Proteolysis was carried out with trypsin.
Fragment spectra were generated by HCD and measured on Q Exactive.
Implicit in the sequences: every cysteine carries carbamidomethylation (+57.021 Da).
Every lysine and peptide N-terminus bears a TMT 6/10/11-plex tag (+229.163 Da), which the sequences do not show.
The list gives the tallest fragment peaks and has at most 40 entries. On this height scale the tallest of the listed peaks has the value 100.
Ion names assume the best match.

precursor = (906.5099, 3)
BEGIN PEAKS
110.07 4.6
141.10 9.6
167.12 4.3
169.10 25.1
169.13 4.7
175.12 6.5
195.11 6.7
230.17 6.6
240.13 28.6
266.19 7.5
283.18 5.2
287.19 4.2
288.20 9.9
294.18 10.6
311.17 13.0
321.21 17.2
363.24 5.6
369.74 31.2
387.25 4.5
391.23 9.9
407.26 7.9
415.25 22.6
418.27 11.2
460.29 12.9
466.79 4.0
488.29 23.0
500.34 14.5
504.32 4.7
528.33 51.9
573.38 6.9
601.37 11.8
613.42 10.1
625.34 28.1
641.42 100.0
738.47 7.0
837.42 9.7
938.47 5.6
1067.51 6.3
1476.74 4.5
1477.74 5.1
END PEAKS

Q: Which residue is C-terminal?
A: Arginine [R].

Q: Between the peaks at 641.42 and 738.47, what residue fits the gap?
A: Subtraction gives 97.05, which matches the residue mass of proline (P) (97.05).

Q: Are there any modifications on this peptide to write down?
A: Modifications to report: none.

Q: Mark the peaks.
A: y1 = 175.12 | y2 = 288.20 | y4 = 488.29 | y5 = 625.34 | y7 = 837.42 | y8 = 938.47 | y9 = 1067.51 | y14 = 1476.74 | b1 = 287.19 | b2 = 415.25 | b3 = 528.33 | b4 = 641.42 | b5 = 738.47 | a2 = 387.25 | a3 = 500.34 | a4 = 613.42 | int PA-CO = 141.10 | int PP-CO = 167.12 | int PA = 169.10 | int PP = 195.11 | int PAA = 240.13 | int PPV = 294.18 | int PAAA = 311.17 | int PPPV = 391.23 | int PPVL = 407.26 | int PPPVL = 504.32 | int PPPPVL = 601.37 | imm H = 110.07 | whole tag = 230.17 | y14+i = 1477.74

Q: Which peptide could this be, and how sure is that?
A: GQLLPPPPVLPAAAVETPDHAELR
Certainty: firm

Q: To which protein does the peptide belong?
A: MAM domain-containing glycosylphosphatidylinositol anchor protein 1 (Mdga1, Q0PMG2), residues 579 to 602.

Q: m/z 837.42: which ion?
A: Peak at m/z 837.42, assigned y7: the last 7 residues (PDHAELR), charge 1+.

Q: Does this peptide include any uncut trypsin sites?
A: Zero missed sites.